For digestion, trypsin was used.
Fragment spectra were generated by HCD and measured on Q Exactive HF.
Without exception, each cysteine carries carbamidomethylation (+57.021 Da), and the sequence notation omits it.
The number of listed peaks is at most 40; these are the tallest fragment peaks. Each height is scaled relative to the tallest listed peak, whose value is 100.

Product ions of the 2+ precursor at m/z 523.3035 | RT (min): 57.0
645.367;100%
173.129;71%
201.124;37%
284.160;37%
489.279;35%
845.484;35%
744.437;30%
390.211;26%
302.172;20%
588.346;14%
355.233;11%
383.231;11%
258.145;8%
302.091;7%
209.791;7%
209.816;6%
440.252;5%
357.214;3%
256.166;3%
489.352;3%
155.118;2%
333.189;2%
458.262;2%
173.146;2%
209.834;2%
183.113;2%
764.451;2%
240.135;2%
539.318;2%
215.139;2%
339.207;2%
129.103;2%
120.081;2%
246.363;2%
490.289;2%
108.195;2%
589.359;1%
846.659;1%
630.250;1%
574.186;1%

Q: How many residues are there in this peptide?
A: The peptide is 11 residues long.

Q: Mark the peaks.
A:
- 333.189: y3 +TGR
- 390.211: y4 +G
- 489.279: y5 +V
- 588.346: y6 +V
- 645.367: y7 +G
- 744.437: y8 +V
- 845.484: y9 +T
- 201.124: b2 +SL
- 302.172: b3 +T
- 458.262: b5 +VG
- 183.113: b2-H2O
- 284.160: b3-H2O
- 383.231: b4-H2O
- 440.252: b5-H2O
- 539.318: b6-H2O
- 173.129: a2
- 215.139: int(LT)
- 240.135: int(TVG-H2O)
- 256.166: int(VGV)
- 258.145: int(TVG)
- 355.233: int(VGVV)
- 357.214: int(TVGV)

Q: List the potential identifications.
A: SLTVGVVGTGR
Confidence: 99%

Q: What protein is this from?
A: Lactate dehydrogenase (BSQ49_06755, A0A3S6QQF8, Liquorilactobacillus hordei), residues 144 to 154.

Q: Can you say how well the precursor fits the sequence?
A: Calc. m/z 523.3037, error -0.3 ppm.

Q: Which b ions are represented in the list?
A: b2, b3 and b5.